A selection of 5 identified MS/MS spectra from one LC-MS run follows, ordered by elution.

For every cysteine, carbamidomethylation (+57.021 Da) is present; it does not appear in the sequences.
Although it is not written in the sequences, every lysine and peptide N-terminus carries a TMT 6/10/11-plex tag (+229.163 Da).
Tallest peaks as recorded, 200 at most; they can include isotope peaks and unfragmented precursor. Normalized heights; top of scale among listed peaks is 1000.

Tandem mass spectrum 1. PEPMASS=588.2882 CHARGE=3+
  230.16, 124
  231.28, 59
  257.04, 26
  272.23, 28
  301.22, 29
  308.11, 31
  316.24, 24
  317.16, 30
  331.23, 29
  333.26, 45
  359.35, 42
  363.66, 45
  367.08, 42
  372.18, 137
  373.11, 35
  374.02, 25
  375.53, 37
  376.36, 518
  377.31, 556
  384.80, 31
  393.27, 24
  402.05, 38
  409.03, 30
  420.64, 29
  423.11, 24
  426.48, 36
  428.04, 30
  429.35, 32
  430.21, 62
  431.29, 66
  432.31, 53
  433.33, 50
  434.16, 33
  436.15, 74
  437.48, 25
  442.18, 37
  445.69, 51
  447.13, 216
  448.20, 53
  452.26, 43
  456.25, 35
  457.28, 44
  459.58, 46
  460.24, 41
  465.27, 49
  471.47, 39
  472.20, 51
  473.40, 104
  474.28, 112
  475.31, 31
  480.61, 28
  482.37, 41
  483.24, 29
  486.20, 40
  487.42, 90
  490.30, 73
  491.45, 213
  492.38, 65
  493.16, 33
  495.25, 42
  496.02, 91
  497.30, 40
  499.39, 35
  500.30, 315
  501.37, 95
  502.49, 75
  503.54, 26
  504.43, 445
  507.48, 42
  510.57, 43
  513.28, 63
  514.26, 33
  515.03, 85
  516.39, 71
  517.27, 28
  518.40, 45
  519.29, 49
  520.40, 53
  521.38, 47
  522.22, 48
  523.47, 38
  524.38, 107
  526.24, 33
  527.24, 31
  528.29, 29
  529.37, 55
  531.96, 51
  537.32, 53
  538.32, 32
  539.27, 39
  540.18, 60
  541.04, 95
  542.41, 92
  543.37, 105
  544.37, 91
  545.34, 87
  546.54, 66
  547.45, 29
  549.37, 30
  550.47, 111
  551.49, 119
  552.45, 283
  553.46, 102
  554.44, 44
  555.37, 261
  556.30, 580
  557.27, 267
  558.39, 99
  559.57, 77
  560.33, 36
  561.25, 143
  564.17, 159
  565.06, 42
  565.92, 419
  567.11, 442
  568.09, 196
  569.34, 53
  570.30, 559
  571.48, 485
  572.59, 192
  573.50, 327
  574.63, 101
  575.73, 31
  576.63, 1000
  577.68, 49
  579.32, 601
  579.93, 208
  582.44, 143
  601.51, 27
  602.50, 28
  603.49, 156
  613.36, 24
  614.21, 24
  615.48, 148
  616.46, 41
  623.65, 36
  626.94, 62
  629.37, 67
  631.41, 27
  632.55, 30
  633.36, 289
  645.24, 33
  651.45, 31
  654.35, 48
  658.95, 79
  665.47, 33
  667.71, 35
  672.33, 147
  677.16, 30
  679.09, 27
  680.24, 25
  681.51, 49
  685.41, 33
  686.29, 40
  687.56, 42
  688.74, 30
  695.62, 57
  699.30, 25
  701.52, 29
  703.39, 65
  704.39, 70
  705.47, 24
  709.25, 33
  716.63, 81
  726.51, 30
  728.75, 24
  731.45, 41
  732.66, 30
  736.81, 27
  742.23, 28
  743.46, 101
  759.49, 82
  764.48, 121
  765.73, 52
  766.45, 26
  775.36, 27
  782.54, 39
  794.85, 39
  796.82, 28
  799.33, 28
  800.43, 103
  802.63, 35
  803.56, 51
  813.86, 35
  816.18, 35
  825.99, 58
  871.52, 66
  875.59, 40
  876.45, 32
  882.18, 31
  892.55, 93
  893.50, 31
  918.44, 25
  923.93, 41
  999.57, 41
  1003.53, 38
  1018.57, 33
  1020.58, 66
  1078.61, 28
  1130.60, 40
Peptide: EQQQQQMWNSAR (very likely)
Peak assignments: y3 = 333.26; y5 = 633.36; y6 = 764.48; y7 = 892.55; y8 = 1020.58; b1 = 359.35; b2 = 487.42; b4 = 743.46; b5 = 871.52; b6 = 999.57; b6²⁺ = 500.30; b7²⁺ = 565.92; b10²⁺ = 759.49; b6-H2O²⁺ = 491.45; y4 or y7²⁺ = 447.13; b3 or y5-H2O = 615.48; p-H2O³⁺ = 582.44; y7 M+1 = 893.50

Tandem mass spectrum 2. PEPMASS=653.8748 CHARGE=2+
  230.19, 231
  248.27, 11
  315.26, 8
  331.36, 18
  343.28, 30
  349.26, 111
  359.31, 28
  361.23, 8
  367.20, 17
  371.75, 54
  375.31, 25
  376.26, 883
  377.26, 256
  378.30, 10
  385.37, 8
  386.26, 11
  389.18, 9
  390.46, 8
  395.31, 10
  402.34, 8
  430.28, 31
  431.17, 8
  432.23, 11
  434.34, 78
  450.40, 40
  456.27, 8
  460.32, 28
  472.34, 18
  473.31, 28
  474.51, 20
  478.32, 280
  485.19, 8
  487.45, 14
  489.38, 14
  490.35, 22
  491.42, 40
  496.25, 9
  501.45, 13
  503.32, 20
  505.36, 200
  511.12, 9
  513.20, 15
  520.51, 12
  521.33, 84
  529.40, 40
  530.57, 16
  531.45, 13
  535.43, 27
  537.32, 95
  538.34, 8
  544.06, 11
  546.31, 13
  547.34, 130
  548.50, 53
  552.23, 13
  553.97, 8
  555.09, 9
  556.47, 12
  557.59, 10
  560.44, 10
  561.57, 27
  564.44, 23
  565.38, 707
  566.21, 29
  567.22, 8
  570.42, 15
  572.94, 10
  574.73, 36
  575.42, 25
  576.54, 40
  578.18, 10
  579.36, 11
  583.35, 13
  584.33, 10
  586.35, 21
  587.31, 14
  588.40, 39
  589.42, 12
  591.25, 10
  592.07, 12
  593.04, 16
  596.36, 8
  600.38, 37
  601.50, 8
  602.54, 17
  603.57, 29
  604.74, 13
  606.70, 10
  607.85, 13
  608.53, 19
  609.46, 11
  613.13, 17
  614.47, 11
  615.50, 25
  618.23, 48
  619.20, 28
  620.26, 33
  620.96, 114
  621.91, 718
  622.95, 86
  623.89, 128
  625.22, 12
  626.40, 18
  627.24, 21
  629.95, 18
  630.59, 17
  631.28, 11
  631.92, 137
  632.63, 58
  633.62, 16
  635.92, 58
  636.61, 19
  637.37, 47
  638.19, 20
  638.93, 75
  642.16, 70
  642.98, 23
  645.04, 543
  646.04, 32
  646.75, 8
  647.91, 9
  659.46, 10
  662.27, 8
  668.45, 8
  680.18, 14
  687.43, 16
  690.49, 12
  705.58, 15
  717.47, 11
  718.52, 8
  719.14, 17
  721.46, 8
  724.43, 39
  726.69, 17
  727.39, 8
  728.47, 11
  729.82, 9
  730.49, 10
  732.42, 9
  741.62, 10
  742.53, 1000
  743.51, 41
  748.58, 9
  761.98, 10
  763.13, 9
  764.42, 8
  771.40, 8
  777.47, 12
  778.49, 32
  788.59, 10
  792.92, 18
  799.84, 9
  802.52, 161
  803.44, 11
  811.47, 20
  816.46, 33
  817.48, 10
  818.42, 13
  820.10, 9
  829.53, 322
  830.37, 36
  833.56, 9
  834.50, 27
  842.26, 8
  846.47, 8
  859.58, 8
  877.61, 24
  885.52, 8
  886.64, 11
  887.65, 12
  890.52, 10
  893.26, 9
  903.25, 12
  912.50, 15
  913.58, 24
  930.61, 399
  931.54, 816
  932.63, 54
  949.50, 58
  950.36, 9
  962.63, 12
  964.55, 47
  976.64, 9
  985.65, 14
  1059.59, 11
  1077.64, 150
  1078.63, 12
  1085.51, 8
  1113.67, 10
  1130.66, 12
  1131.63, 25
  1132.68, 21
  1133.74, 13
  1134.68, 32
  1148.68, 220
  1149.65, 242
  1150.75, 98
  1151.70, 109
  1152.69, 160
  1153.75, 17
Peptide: FTSPPGDK (near certain)
Peak assignments: y1 = 376.26; y2 = 491.42; y5 = 742.53; y5²⁺ = 371.75; y6 = 829.53; y7 = 930.61; b1 = 377.26; b2 = 478.32; b3 = 565.38; b6 = 816.46; b7 = 931.54; y1-NH3 = 359.31; y2-H2O = 473.31; y5-H2O = 724.43; b2-H2O = 460.32; b3-H2O = 547.34; a1 = 349.26; a2 = 450.40; a3 = 537.32; p-H2O²⁺ = 645.04; b1 M+1 = 378.30; b3 M+1 = 566.21; y5 M+1 = 743.51; b6 M+1 = 817.48; y6 M+1 = 830.37; b7 M+1 = 932.63

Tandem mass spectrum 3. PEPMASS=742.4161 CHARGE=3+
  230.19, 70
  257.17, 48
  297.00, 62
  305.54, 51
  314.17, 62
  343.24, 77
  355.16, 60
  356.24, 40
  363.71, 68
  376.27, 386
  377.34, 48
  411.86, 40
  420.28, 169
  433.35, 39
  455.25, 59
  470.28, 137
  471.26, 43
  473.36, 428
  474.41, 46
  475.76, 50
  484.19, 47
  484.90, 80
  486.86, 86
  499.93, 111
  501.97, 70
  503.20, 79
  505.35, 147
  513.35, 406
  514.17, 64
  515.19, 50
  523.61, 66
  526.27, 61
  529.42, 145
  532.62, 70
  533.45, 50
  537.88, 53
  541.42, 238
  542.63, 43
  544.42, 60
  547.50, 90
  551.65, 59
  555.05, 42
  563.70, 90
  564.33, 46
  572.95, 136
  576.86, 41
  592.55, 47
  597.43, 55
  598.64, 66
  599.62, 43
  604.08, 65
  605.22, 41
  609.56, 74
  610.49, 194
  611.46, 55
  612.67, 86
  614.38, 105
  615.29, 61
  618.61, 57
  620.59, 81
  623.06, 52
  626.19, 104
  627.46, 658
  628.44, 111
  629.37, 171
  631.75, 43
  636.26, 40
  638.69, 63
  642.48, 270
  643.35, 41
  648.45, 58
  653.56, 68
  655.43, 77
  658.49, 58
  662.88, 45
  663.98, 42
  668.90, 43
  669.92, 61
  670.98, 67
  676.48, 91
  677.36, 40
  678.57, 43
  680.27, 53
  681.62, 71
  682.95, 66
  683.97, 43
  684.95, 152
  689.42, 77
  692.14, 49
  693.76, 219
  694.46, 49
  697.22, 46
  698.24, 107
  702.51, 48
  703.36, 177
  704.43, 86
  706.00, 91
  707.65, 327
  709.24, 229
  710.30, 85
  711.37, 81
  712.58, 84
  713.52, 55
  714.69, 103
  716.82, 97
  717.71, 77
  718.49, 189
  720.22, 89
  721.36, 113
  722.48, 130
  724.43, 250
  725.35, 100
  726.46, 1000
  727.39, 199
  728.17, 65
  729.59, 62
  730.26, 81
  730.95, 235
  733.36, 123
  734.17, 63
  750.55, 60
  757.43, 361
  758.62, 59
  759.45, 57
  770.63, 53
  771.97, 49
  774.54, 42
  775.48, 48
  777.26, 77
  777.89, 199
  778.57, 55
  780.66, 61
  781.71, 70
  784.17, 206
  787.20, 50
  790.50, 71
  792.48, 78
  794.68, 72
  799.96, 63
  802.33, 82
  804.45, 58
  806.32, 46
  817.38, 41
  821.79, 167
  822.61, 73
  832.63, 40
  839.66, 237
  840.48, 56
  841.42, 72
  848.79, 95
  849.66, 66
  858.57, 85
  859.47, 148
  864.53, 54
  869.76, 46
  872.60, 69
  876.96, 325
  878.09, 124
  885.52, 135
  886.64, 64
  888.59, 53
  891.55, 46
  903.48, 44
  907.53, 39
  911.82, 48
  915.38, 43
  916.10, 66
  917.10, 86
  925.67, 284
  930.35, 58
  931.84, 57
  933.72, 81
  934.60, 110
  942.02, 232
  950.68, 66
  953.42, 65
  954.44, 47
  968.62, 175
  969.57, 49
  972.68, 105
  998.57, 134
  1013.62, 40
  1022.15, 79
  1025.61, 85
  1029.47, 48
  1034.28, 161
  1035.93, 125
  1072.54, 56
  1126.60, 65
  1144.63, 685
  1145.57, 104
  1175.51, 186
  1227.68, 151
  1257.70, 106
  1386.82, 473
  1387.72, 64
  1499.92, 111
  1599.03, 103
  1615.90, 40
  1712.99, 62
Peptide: LWIDQSGDIEIVNHK (near certain)
Peak assignments: y1 = 376.27; y2 = 513.35; y3 = 627.46; y4 = 726.46; y5 = 839.66; y5²⁺ = 420.28; y6 = 968.62; y7²⁺ = 541.42; y12²⁺ = 792.48; y14²⁺ = 942.02; b1 = 343.24; b2 = 529.42; b3 = 642.48; b4 = 757.43; b5 = 885.52; b6 = 972.68; b8 = 1144.63; b8²⁺ = 572.95; b9 = 1257.70; b9²⁺ = 629.37; b10 = 1386.82; b10²⁺ = 693.76; b11 = 1499.92; b12 = 1599.03; b13 = 1712.99; b14²⁺ = 925.67; b9-H2O²⁺ = 620.59; b10-H2O²⁺ = 684.95; a3 = 614.38; y1 M+1 = 377.34; y2 M+1 = 514.17; y3 M+1 = 628.44; b3 M+1 = 643.35; y4 M+1 = 727.39; b4 M+1 = 758.62; y5 M+1 = 840.48; b5 M+1 = 886.64; y6 M+1 = 969.57; b8 M+1 = 1145.57; b10 M+1 = 1387.72

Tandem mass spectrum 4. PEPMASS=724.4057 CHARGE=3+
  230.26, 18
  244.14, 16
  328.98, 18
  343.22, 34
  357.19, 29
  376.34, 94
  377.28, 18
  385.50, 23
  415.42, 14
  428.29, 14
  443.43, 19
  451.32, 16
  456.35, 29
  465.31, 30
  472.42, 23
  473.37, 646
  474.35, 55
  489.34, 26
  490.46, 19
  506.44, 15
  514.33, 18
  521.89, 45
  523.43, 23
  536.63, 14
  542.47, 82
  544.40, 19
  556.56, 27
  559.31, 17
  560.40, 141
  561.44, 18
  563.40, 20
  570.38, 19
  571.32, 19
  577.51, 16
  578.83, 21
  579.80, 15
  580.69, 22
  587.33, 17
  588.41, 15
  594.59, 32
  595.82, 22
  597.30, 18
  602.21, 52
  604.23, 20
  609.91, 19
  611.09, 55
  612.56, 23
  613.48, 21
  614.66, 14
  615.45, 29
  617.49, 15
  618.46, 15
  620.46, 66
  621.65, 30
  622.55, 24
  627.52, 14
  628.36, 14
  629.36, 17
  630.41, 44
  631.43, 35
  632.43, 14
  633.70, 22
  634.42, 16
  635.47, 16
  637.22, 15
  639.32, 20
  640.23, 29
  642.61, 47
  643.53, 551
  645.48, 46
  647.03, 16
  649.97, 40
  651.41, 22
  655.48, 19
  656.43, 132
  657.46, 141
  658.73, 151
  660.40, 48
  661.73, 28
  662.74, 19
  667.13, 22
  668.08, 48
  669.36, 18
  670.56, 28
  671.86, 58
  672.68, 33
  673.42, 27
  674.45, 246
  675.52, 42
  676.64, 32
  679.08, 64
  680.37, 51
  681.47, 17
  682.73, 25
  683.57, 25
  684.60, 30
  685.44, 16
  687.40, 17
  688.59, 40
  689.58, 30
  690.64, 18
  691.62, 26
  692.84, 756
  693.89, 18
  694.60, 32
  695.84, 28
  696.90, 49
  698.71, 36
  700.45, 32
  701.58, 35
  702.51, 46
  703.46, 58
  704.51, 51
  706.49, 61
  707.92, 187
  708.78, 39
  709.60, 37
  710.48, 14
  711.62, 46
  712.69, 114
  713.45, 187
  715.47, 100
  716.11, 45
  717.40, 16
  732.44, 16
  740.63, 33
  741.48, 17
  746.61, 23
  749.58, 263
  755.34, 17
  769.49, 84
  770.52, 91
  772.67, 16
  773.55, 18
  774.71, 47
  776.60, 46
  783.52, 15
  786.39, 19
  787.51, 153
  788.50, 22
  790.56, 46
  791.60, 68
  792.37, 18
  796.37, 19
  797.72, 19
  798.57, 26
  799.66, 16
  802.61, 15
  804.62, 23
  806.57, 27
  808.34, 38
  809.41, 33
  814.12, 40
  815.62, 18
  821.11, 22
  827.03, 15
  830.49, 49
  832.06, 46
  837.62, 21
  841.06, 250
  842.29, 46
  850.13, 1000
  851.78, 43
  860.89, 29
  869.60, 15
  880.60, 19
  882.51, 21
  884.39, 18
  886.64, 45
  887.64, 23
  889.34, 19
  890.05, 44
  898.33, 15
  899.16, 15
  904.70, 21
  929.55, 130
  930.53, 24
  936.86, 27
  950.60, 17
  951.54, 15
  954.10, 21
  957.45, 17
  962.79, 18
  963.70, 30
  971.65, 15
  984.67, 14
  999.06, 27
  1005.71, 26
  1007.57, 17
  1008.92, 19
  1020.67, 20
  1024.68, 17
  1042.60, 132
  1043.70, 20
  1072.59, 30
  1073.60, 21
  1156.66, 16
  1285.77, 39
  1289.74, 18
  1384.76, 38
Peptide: EDENLVINEVINSPK (near certain)
Peak assignments: y1 = 376.34; y2 = 473.37; y3 = 560.40; y4 = 674.45; y5 = 787.51; y6 = 886.64; b5 = 830.49; b6 = 929.55; b7 = 1042.60; b9 = 1285.77; b9²⁺ = 643.53; b10 = 1384.76; b10²⁺ = 692.84; b11²⁺ = 749.58; b13²⁺ = 850.13; y3-H2O = 542.47; y4-H2O = 656.43; y4-NH3 = 657.46; y5-H2O = 769.49; y5-NH3 = 770.52; y1 M+1 = 377.28; y3 M+1 = 561.44; y4 M+1 = 675.52; y5 M+1 = 788.50; y6 M+1 = 887.64; b6 M+1 = 930.53; b7 M+1 = 1043.70

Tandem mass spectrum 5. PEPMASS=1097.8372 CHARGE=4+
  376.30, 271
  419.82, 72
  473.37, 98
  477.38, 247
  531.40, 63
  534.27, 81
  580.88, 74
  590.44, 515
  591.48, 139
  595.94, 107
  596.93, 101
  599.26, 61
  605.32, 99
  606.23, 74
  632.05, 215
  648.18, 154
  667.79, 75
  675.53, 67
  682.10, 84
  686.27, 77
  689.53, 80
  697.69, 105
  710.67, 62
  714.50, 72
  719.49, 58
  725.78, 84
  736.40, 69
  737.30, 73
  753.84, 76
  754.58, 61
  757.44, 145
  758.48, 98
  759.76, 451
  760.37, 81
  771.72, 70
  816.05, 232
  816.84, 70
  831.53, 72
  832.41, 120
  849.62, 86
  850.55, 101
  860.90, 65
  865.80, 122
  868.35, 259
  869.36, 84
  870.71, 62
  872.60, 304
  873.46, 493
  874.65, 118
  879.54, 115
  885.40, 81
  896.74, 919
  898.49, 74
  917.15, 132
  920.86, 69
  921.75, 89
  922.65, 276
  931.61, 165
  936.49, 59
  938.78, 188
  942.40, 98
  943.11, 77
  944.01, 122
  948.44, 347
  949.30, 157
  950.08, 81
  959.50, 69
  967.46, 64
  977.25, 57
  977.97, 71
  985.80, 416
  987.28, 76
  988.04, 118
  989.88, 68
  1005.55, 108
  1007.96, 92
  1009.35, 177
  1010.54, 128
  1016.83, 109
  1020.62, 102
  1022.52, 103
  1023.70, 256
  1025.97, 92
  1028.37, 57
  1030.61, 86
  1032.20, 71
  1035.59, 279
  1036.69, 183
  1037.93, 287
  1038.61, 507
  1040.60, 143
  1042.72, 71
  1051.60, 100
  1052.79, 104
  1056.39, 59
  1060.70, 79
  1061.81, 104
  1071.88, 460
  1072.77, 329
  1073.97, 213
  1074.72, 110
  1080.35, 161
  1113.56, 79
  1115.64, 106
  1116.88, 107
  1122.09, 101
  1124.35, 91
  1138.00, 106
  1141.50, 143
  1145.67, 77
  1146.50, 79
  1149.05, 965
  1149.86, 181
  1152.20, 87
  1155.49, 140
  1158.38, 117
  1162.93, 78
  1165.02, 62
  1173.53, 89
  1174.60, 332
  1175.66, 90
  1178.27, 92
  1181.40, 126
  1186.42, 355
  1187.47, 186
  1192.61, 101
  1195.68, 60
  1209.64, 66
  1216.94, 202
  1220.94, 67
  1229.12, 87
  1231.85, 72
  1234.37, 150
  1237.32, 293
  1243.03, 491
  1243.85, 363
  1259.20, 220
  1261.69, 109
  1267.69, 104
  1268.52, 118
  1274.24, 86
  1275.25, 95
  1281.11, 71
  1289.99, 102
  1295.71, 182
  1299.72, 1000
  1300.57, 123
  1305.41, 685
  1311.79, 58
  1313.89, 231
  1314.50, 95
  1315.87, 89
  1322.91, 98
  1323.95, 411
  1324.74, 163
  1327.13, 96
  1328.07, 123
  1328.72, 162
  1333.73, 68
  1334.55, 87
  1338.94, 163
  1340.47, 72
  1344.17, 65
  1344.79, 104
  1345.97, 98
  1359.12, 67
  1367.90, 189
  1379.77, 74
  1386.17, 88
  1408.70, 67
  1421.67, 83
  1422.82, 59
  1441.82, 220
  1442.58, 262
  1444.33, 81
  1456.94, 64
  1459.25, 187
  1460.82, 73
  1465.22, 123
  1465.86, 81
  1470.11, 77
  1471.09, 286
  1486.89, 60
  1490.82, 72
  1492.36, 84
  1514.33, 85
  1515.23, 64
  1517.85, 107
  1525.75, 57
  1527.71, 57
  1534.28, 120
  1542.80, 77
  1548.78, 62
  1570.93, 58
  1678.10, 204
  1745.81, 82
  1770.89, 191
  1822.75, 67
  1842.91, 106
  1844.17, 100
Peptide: FQPNMTLEAAQGLLVEAVTAGILGDLGSGGNVDACVITK (very likely)
Peak assignments: y1 = 376.30; y2 = 477.38; y3 = 590.44; y4 = 689.53; y5 = 849.62; y7 = 1035.59; y16²⁺ = 896.74; y21²⁺ = 1124.35; y26²⁺ = 1379.77; b6 = 948.44; b9 = 1261.69; b11 = 1460.82; b12 = 1517.85; b14²⁺ = 872.60; b19²⁺ = 1122.09; b21²⁺ = 1186.42; b22²⁺ = 1243.03; b26²⁺ = 1441.82; b30²⁺ = 1570.93; y5-H2O = 831.53; y3 M+1 = 591.48; b6 M+1 = 949.30; y7 M+1 = 1036.69

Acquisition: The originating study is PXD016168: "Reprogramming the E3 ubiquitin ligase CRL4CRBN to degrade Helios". Biological source: Homo sapiens. Urea lysis, reduction/alkylation, methanol/chloroform precipitation, LysC/trypsin digestion, TMT 11-plex labelling, high-pH reversed-phase fractionation into 24 pooled fractions; nanoLC 190 min gradient on Orbitrap Fusion Lumos. Experimental condition: run type: fraction series; strain: Jurkat; material: cells; health: T-cell acute lymphoblastic leukemia cell line; time: 4 hours; tmt channels: vehicle (DMSO) x3, ALV1 1 µM, ALV2 1 µM; fraction: 15. Protease for the digest: trypsin. Spectra were recorded on Orbitrap Fusion Lumos using CID fragmentation. Fragment tolerance: 0.5 m/z.